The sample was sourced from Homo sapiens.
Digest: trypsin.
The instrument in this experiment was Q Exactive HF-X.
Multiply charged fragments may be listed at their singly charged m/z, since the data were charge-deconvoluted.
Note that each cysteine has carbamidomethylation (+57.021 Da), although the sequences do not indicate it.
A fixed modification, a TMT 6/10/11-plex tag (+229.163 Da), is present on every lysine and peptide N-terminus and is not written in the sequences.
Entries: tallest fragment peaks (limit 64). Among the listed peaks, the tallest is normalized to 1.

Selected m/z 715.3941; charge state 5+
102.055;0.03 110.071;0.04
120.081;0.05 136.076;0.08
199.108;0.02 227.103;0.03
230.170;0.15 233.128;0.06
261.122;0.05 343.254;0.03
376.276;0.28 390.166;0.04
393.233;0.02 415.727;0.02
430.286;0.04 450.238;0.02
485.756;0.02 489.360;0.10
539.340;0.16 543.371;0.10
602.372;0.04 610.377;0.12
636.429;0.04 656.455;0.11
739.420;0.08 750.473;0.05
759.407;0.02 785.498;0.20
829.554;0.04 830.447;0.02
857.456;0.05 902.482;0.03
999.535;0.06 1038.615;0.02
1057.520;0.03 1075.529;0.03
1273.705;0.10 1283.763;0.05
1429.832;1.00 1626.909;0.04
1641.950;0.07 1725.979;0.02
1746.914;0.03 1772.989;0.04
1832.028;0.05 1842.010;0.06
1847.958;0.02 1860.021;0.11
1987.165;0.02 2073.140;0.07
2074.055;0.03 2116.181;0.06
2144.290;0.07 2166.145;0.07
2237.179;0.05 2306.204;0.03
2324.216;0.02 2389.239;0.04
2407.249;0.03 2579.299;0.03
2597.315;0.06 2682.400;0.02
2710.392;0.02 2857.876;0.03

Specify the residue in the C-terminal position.
Residue: lysine (K).

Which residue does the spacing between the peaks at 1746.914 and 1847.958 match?
For a gap of 101.044, the match is threonine (T), with residue mass 101.048.

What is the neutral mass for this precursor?
From (m/z − 1.00728) × 5 we get 3571.934 Da.

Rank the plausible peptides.
KIEPELDGSAQVTSHDASTN[Deamidated]GLINFIK
Estimated confidence: 0.90

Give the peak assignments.
E immonium = 102.055, H immonium = 110.071, F immonium = 120.081, tag ion = 230.170, y(1) = 376.276, y(2) = 489.360, y(3) = 636.429, y(4) = 750.473, b(3) = 829.554, y(13)^2+ = 830.447, b(5)-NH3 = 1038.615, b(7) = 1283.763, b(11) = 1626.909, b(12) = 1725.979, y(14) = 1746.914, y(15) = 1847.958, b(16) = 2166.145, b(17) = 2237.179, b(18)-H2O = 2306.204, b(18) = 2324.216, b(19)-H2O = 2407.249, b(21)-H2O = 2579.299, b(21) = 2597.315, a(22) = 2682.400, b(22) = 2710.392

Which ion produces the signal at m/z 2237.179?
m/z 2237.179, ion b(17), the first 17 residues (KIEPELDGSAQVTSHDA), charge 1+.

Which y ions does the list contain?
y1, y2, y3, y4, y13, y14 and y15.